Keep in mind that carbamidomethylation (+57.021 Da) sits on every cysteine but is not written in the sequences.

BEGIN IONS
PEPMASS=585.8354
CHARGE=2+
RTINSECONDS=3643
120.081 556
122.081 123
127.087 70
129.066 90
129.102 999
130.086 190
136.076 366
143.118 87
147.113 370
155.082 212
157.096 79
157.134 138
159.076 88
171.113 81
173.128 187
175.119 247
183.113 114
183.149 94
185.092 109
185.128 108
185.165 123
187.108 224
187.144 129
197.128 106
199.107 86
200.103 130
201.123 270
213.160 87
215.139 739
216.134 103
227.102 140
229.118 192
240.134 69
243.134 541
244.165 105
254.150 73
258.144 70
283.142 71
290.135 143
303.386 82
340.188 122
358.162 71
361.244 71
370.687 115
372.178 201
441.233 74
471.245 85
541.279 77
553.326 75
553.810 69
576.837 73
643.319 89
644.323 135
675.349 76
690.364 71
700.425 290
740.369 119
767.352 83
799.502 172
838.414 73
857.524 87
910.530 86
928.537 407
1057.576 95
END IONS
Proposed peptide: LEEVIPELTK
Chance of being right: 0.99
Molecular formula: C53H91N11O18
Intensity explained: 43%
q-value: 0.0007
Protein: Malate dehydrogenase (MDH2, A0A2B4RQH9)
Protein positions: 319-328
Precursor neutral mass: 1169.656 Da
Peak assignments:
  147.113 y1
  361.244 y3
  700.425 y6
  799.502 y7
  928.537 y8
  1057.576 y9
  243.134 b2
  372.178 b3
  471.245 b4
  129.102 y1-H2O
  130.086 y1-NH3
  910.530 y8-H2O
  215.139 a2
  340.188 int(IPE)
  358.162 int(EEV)
  441.233 int(PELT)

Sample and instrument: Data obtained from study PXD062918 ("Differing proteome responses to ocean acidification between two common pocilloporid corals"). Organism(s): Stylophora pistillata. Experimental condition: material: whole body tissue; treatment: seawater pCO2 ~480 ppm (control); time: 62 days; medium: seawater at 28 C; method: Q Exactive HF, label-free. The peptides come from proteins digested with trypsin. The peptide ions were fragmented by HCD.